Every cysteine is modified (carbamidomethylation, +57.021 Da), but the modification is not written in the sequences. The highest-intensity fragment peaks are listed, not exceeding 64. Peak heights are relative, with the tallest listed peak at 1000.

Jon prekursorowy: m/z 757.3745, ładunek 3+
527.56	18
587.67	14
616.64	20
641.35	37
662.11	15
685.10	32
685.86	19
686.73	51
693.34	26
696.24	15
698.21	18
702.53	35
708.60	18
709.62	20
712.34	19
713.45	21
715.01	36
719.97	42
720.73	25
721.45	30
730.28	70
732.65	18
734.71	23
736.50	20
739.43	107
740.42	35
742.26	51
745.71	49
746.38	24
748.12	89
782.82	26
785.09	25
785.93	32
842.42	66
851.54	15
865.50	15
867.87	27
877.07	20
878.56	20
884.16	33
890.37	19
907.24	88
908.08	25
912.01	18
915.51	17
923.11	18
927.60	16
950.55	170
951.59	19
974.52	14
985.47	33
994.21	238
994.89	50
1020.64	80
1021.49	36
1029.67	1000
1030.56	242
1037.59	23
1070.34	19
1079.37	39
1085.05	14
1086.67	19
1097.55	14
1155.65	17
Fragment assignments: {"y9": 1037.59, "y14^2+": 785.09, "y15^2+ +D": 842.42, "y16^2+ +E": 907.24, "y17^2+ +S": 950.55, "y18^2+ +S": 994.21, "y19^2+ +A": 1029.67}
Top hit: LVASSEDGDVLFFLYSGHGTR (confidence 99%)
Modified residues: none
Molecular formula: C102H152N26O33
Precursor mass error: +0.1 ppm
Share of listed intensity explained: 46%
Bond coverage: 7 of 20
Source protein: Peptidase C14 caspase domain-containing protein (KP509_03G019900, A0A8T2V535)
Organism: Ceratopteris richardii
Measured neutral mass: 2269.102 Da

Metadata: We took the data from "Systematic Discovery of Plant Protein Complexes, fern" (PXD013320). The sample comes from Ceratopteris richardii. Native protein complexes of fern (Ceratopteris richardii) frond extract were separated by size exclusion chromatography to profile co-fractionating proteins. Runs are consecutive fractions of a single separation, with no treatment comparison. The sample: run type: fraction series; material: frond extract; extract: native extract, size exclusion chromatography. The proteins underwent trypsin digestion. Mass spectrometer used: Orbitrap Fusion. Fragment masses are of low resolution, good to about 0.5 m/z.